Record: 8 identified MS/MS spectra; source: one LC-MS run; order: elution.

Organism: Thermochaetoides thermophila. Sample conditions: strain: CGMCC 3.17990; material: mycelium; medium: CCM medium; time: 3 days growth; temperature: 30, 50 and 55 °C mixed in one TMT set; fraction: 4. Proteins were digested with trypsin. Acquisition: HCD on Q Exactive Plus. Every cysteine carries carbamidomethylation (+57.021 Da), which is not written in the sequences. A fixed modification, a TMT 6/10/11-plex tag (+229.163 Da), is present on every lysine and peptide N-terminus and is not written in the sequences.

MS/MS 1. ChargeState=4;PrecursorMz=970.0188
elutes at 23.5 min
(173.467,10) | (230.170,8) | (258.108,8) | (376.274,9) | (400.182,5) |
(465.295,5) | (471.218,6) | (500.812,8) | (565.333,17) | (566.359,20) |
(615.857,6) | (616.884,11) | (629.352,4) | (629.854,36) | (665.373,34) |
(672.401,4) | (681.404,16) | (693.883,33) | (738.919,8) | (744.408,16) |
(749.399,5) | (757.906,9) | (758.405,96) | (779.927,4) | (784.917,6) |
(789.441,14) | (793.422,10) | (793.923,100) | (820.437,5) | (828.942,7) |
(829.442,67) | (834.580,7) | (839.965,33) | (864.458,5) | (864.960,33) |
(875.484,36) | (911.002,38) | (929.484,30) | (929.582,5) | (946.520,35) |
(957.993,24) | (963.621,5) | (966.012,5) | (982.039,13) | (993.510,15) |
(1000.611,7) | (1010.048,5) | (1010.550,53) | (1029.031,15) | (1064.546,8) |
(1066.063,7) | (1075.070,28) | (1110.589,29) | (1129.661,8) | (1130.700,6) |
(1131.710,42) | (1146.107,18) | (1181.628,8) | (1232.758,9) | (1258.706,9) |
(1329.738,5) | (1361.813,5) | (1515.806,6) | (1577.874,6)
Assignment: KAEAAAEEAGEAAAEGAAAATTDETPAETKK 0.99
Mods: only the fixed ones | Formula: C153[13C]16H278N38[15N]4O60 | Source protein: Uncharacterized protein (CTHT_0021640, G0S3L0) | Neutral mass: 3876.046 Da
Ions assigned:
376.274: y1
834.580: y3
963.621: y4
1131.710: y6
566.359: y6 2+
1232.758: y7
616.884: y7 2+
1361.813: y8
681.404: y8 2+
738.919: y9 2+
1577.874: y10
789.441: y10 2+
839.965: y11 2+
875.484: y12 2+
911.002: y13 2+
946.520: y14 2+
982.039: y15 2+
1010.550: y16 2+
1075.070: y17 2+
1110.589: y18 2+
1146.107: y19 2+
1181.628: y20 2+
929.582: b5
465.295: b5 2+
1000.611: b6
500.812: b6 2+
1129.661: b7
565.333: b7 2+
1258.706: b8
629.854: b8 2+
1329.738: b9
665.373: b9 2+
693.883: b10 2+
1515.806: b11
758.405: b11 2+
793.923: b12 2+
829.442: b13 2+
864.960: b14 2+
929.484: b15 2+
957.993: b16 2+
993.510: b17 2+
1029.031: b18 2+
1064.546: b19 2+
672.401: y8-H2O 2+
1066.063: y17-H2O 2+
749.399: b11-H2O 2+
784.917: b12-H2O 2+
820.437: b13-H2O 2+
258.108: internal-EAG
230.170: intact tag

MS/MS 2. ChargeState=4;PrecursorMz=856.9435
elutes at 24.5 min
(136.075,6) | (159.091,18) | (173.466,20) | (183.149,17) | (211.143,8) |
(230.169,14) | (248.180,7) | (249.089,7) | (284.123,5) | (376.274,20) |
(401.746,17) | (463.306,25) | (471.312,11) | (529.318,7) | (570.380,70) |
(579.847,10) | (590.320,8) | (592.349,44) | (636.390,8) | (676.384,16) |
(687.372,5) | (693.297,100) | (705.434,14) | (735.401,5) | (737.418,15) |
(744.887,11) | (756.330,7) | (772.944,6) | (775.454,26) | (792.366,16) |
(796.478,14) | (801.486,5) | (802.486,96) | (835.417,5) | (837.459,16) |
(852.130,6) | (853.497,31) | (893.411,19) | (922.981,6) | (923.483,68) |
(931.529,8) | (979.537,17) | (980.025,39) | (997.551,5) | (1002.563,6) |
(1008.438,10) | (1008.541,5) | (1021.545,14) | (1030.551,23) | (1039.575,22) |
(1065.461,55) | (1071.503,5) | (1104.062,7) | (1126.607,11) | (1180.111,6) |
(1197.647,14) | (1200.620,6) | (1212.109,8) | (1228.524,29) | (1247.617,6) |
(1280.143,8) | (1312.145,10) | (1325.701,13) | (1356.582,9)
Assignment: VAEFVPEKDAEGDITM[Oxidation]TDAEPIESK 0.99
Mods: oxidation on M16 | Formula: C141[13C]12H245N30[15N]3O52S | Source protein: FCP1 homology domain-containing protein (CTHT_0056880, G0SCE0) | Neutral mass: 3423.745 Da
Ions assigned:
376.274: y1
463.306: y2
592.349: y3
705.434: y4
802.486: y5
401.746: y5 2+
931.529: y6
1002.563: y7
529.318: b3
676.384: b4
775.454: b5
737.418: b9 2+
772.944: b10 2+
837.459: b11 2+
923.483: b13 2+
980.025: b14 2+
1030.551: b15 2+
1104.062: b16 2+
1212.109: b18 2+
1247.617: b19 2+
1312.145: b20 2+
1200.620: y9-H2O
1021.545: b15-H2O 2+
183.149: internal-PI-CO
211.143: internal-PI
249.089: internal-TM[Oxidation]
230.169: intact tag

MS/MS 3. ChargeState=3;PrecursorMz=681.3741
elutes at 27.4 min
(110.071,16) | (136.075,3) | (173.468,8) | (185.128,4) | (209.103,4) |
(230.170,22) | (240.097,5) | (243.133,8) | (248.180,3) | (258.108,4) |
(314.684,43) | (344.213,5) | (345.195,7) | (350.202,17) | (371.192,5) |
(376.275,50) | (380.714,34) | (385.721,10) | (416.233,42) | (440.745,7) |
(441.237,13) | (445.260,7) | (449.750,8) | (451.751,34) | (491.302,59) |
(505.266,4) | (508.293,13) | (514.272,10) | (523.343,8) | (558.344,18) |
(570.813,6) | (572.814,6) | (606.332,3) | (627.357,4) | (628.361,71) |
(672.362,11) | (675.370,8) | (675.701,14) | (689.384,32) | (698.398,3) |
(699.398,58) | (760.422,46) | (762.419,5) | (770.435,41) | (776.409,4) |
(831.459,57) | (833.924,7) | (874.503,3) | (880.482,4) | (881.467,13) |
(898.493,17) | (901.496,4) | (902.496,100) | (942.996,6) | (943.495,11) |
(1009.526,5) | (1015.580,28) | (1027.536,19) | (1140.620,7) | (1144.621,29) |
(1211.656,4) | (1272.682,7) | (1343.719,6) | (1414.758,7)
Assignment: NTLMAAALEQAAHDK 0.99
Mods: only the fixed ones | Formula: C82[13C]8H150N22[15N]2O27S | Source protein: NADH-ubiquinone oxidoreductase-like protein (CTHT_0009140, G0S086) | Neutral mass: 2041.100 Da
Ions assigned:
376.275: y1
491.302: y2
628.361: y3
314.684: y3 2+
699.398: y4
350.202: y4 2+
770.435: y5
385.721: y5 2+
898.493: y6
449.750: y6 2+
1027.536: y7
514.272: y7 2+
1140.620: y8
570.813: y8 2+
1211.656: y9
606.332: y9 2+
344.213: b1
445.260: b2
558.344: b3
689.384: b4
760.422: b5
831.459: b6
902.496: b7
1015.580: b8
1144.621: b9
1272.682: b10
1343.719: b11
1414.758: b12
776.409: b13 2+
833.924: b14 2+
880.482: y6-H2O
881.467: y6-NH3
440.745: y6-H2O 2+
441.237: y6-NH3 2+
1009.526: y7-H2O
505.266: y7-H2O 2+
672.362: b4-NH3
874.503: a7
675.370: precursor-H2O 3+
675.701: precursor-NH3 3+
185.128: internal-AL
209.103: internal-AH
240.097: internal-EQ-H2O
243.133: internal-LE
258.108: internal-EQ
371.192: internal-LEQ
110.071: imm H
230.170: intact tag

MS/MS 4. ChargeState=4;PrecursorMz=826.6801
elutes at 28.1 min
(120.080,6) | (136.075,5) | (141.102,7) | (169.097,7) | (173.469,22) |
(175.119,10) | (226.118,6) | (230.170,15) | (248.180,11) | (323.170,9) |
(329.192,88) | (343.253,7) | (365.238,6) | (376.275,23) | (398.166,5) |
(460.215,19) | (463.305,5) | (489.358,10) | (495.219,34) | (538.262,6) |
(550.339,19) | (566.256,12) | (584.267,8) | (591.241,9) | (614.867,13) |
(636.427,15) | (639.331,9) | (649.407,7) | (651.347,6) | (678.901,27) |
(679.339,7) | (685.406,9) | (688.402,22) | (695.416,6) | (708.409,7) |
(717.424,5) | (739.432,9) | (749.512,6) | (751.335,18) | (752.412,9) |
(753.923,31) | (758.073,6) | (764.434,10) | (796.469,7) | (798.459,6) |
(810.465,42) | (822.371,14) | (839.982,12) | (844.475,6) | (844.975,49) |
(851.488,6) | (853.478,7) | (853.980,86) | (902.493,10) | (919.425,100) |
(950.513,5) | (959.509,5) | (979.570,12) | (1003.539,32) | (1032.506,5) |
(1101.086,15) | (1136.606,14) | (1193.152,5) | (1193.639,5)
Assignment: LVGADGKEFMLSPPQGDALPAGSYDPGR 0.99
Mods: only the fixed ones | Formula: C141[13C]8H233N35[15N]2O45S | Source protein: Aconitate hydratase, mitochondrial (CTHT_0048840, G0SB45) | Neutral mass: 3302.691 Da
Ions assigned:
175.119: y1
329.192: y3
751.335: y7
822.371: y8
919.425: y9
460.215: y9 2+
1032.506: y10
343.253: b1
685.406: b5
614.867: b8 2+
688.402: b9 2+
753.923: b10 2+
810.465: b11 2+
853.980: b12 2+
1101.086: b17 2+
1136.606: b18 2+
1193.152: b19 2+
844.975: b12-H2O 2+
141.102: internal-PA-CO
169.097: internal-PA
226.118: internal-PQ
323.170: internal-PPQ
398.166: internal-PQGD
495.219: internal-PPQGD
566.256: internal-PPQGDA
591.241: internal-PAGSYD
120.080: imm F
136.075: imm Y
230.170: intact tag

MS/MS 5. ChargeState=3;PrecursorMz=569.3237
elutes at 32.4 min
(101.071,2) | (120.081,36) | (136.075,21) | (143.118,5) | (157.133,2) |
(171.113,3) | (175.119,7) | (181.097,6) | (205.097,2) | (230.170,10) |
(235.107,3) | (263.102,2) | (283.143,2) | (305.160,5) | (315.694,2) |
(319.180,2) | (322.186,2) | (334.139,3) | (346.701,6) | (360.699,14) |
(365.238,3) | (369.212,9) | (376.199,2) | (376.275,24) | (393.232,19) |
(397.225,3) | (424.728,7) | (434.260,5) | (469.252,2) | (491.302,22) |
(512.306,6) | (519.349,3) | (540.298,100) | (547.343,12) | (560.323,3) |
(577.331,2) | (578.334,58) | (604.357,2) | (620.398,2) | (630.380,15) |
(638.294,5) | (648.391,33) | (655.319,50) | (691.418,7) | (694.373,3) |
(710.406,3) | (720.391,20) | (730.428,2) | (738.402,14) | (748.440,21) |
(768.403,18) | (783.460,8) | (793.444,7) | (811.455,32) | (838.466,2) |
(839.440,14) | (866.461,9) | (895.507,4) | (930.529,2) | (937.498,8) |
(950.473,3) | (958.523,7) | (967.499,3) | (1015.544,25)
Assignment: FGITYFGLSDK 0.99
Mods: only the fixed ones | Formula: C76[13C]8H126N14[15N]2O21 | Source protein: 3-isopropylmalate dehydratase (CTHT_0030240, G0S3Q4) | Neutral mass: 1704.949 Da
Ions assigned:
376.275: y1
491.302: y2
578.334: y3
691.418: y4
748.440: y5
895.507: y6
434.260: b2
547.343: b3
648.391: b4
811.455: b5
958.523: b6
1015.544: b7
560.323: y3-H2O
730.428: y5-H2O
630.380: b4-H2O
793.444: b5-H2O
519.349: a3
620.398: a4
783.460: a5
930.529: a6
143.118: internal-GI-CO
171.113: internal-GI
205.097: internal-FG
120.081: imm F
136.075: imm Y
230.170: intact tag

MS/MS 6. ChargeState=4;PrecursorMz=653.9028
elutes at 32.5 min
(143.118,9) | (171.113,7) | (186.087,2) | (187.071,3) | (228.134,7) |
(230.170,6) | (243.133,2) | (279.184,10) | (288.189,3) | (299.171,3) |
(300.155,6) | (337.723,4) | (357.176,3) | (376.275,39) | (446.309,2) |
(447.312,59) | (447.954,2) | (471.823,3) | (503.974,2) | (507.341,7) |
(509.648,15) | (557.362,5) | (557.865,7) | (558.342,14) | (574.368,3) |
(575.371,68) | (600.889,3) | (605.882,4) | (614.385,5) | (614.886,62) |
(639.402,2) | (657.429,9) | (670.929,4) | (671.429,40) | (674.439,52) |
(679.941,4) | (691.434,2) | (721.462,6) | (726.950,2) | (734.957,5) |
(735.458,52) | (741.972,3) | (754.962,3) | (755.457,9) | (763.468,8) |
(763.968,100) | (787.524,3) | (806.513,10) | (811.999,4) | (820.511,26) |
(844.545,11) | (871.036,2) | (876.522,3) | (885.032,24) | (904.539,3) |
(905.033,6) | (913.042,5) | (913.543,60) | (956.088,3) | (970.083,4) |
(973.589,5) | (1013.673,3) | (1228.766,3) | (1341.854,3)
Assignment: IKELATNIQGLEGIVQAK 0.99
Mods: only the fixed ones | Formula: C109[13C]12H209N26[15N]3O33 | Source protein: Uncharacterized protein (CTHT_0008950, G0S070) | Neutral mass: 2611.582 Da
Ions assigned:
376.275: y1
447.312: y2
575.371: y3
288.189: y3 2+
674.439: y4
337.723: y4 2+
787.524: y5
844.545: y6
973.589: y7
471.823: b4 2+
1013.673: b5
507.341: b5 2+
557.865: b6 2+
1228.766: b7
614.886: b7 2+
1341.854: b8
671.429: b8 2+
735.458: b9 2+
763.968: b10 2+
820.511: b11 2+
885.032: b12 2+
913.543: b13 2+
970.083: b14 2+
557.362: y3-H2O
558.342: y3-NH3
605.882: b7-H2O 2+
726.950: b9-NH3 2+
754.962: b10-H2O 2+
755.457: b10-NH3 2+
811.999: b11-NH3 2+
876.522: b12-NH3 2+
904.539: b13-H2O 2+
905.033: b13-NH3 2+
143.118: internal-GL-CO
171.113: internal-GL
186.087: internal-QG
187.071: internal-EG
228.134: internal-NI
243.133: internal-EL
299.171: internal-IQG
300.155: internal-GLE
357.176: internal-GLEG
230.170: intact tag

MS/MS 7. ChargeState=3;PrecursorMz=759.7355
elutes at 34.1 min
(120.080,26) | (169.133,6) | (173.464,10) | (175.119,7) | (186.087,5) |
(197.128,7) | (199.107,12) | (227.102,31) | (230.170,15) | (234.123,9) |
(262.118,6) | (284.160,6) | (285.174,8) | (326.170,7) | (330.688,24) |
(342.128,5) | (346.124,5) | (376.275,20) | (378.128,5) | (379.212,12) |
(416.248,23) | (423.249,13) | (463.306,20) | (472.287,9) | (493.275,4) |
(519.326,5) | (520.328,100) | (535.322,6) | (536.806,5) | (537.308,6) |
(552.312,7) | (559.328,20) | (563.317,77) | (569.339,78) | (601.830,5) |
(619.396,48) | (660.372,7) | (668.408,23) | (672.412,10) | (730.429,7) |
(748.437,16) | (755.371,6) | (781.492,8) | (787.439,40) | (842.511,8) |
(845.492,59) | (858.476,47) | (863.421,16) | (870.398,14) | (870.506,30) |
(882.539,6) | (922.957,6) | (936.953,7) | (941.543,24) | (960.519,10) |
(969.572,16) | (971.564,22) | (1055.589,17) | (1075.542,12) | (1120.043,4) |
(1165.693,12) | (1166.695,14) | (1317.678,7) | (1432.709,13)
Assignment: WFPPLANFDDPEVGSK 0.99
Mods: only the fixed ones | Formula: C102[13C]8H159N21[15N]2O29 | Source protein: Serum paraoxonase/arylesterase-like protein (CTHT_0068650, G0SH45) | Neutral mass: 2276.185 Da
Ions assigned:
376.275: y1
463.306: y2
520.328: y3
619.396: y4
748.437: y5
845.492: y6
423.249: y6 2+
960.519: y7
1075.542: y8
416.248: b1
563.317: b2
660.372: b3
870.506: b5
941.543: b6
1055.589: b7
1317.678: b9
1432.709: b10
730.429: y5-H2O
922.957: y15-NH3 2+
535.322: a2
842.511: a5
186.087: internal-AN
199.107: internal-PE-CO
227.102: internal-PE
234.123: internal-NF-CO
262.118: internal-NF
326.170: internal-PEV
342.128: internal-DPE
378.128: internal-FDD
493.275: internal-PPLAN
120.080: imm F
230.170: intact tag

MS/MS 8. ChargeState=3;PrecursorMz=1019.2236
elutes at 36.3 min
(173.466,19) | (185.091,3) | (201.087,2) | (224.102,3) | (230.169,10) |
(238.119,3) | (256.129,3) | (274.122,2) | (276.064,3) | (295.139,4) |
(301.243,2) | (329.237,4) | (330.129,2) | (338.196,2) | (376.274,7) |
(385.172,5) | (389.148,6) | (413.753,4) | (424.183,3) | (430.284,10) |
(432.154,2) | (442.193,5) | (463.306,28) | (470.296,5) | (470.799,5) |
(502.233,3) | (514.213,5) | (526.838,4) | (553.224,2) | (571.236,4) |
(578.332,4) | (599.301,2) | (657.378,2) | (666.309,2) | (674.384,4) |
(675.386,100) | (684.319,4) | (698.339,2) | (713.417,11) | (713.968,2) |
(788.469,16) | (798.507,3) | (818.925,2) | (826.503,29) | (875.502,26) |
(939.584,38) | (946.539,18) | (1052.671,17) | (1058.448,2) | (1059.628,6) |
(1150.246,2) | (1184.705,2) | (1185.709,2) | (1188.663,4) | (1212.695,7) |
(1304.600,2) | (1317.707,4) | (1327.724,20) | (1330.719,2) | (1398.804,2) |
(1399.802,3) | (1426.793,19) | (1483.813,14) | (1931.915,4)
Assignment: VTPWLILCDVGPSAEELASLPDSK 0.90
Mods: only the fixed ones | Formula: C132[13C]8H225N29[15N]2O42S | Source protein: Protein arginine N-methyltransferase (CTHT_0005770, G0RY83) | Neutral mass: 3054.649 Da
Ions assigned:
376.274: y1
463.306: y2
578.332: y3
675.386: y4
338.196: y4 2+
788.469: y5
875.502: y6
946.539: y7
1059.628: y8
1188.663: y9
1317.707: y10
329.237: b1
430.284: b2
713.417: b4
826.503: b5
939.584: b6
1052.671: b7
1212.695: b8
1327.724: b9
1426.793: b10
1483.813: b11
657.378: y4-H2O
301.243: a1
798.507: a5
1184.705: a8
1398.804: a10
185.091: internal-PS
201.087: internal-AE
238.119: internal-PSA-H2O
256.129: internal-PSA
274.122: internal-LC
276.064: internal-CD
330.129: internal-AEE
385.172: internal-PSAE
389.148: internal-LCD
432.154: internal-CDVG
502.233: internal-ILCD
514.213: internal-PSAEE
230.169: intact tag
1185.709: a8 isotope
1399.802: a10 isotope